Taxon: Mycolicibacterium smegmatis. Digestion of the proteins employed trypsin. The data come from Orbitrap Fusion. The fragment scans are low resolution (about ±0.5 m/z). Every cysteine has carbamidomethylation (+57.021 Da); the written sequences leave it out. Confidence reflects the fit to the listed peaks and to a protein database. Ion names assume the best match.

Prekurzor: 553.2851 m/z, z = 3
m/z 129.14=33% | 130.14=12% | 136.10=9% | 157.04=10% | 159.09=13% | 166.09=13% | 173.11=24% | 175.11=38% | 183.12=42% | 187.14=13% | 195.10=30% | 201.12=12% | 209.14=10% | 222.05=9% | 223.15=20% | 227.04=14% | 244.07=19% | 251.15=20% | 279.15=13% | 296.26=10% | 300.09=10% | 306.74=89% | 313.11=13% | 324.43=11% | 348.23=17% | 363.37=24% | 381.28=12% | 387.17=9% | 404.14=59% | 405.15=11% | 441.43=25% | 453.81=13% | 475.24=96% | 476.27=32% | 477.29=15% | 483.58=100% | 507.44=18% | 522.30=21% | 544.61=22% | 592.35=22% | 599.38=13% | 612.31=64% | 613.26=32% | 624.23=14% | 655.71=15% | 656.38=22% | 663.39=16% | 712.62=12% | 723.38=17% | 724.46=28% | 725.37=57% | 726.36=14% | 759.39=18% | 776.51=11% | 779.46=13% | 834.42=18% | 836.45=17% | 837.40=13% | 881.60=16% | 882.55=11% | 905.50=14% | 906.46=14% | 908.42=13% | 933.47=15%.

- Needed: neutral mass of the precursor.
  The calculation (m/z − 1.00728) × 3 returns 1656.833 Da.

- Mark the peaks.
  175.11 → y1
404.14 → y4
475.24 → y5
612.31 → y6
306.74 → y6++
725.37 → y7
363.37 → y7++
881.60 → y9
441.43 → y9++
655.71 → y14++
724.46 → y15++
483.58 → y15+++
348.23 → b3
296.26 → b6++
834.42 → b9
933.47 → b10
183.12 → a2
387.17 → b4-H2O or y4-NH3
613.26 → y6 iso1
726.36 → y7 iso1
882.55 → y9 iso1

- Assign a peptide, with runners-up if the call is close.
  {"PIHGADADGVLHAGTAR": "confident, 99%"}

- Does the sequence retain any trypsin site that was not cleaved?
  There are none.

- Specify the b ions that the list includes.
  b3, b6, b9 and b10.